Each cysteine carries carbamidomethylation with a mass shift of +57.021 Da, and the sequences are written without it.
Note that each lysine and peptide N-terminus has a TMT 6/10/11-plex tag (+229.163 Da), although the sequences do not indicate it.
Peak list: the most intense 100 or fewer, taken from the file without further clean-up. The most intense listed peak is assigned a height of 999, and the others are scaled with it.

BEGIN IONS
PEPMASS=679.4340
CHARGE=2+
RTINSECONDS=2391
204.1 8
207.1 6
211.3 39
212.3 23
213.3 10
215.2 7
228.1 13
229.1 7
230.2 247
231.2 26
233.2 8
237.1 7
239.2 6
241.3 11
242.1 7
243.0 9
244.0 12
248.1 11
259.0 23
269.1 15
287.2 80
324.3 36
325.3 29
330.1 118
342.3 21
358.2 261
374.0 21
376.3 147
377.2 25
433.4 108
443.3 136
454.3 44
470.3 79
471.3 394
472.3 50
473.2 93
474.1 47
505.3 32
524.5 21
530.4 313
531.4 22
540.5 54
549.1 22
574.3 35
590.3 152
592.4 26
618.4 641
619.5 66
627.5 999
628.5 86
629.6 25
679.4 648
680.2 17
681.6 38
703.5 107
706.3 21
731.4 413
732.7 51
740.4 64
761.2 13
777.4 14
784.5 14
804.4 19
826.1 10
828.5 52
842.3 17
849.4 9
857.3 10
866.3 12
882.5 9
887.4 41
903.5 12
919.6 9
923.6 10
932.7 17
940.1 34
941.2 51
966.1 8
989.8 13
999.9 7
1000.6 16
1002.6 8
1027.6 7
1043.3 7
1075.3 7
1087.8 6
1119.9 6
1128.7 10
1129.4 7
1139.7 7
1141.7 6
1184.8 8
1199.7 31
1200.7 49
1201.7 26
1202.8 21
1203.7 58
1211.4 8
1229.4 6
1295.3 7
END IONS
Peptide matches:
  GALFLPPGK (0.99)
Elemental formula: C60[13C]8H110N12[15N]2O14
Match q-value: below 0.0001
Measured neutral mass: 1356.853 Da
Annotated peaks:
376.3 → y1
433.4 → y2
530.4 → y3
627.5 → y4
740.4 → y5
887.4 → y6
287.2 → b1
358.2 → b2
471.3 → b3
618.4 → b4
731.4 → b5
828.5 → b6
330.1 → a2
443.3 → a3
590.3 → a4
703.5 → a5
377.2 → y1 isotope
472.3 → b3 isotope
531.4 → y3 isotope
619.5 → b4 isotope
628.5 → y4 isotope

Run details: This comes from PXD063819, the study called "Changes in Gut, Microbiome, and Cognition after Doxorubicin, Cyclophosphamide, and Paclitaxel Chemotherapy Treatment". Origin (species): Mus musculus. The protein sample was treated with trypsin for digestion. Instrument | Orbitrap Eclipse. Expect fragment mass errors of up to 0.5 m/z.